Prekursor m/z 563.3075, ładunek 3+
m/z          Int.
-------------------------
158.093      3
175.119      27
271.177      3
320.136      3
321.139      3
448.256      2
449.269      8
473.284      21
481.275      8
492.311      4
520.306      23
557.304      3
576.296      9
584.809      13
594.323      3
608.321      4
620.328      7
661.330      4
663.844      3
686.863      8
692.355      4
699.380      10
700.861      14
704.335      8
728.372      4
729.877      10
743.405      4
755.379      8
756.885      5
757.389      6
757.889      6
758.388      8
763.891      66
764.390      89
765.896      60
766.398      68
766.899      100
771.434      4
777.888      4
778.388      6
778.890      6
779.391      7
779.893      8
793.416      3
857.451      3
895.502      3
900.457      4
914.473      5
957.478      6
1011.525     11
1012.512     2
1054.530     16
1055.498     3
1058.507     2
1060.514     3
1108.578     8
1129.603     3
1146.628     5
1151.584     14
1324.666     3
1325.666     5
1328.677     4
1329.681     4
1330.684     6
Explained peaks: no ion series assigned
ID: unknown

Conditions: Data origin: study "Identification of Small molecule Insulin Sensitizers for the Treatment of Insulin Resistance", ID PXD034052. The sample is from Mus musculus. Conditions of this sample: multiplex: pooled TMTpro-16plex channels of mixed experimental conditions. Enzyme: trypsin. Precursors were fragmented using HCD; instrument: Orbitrap Eclipse.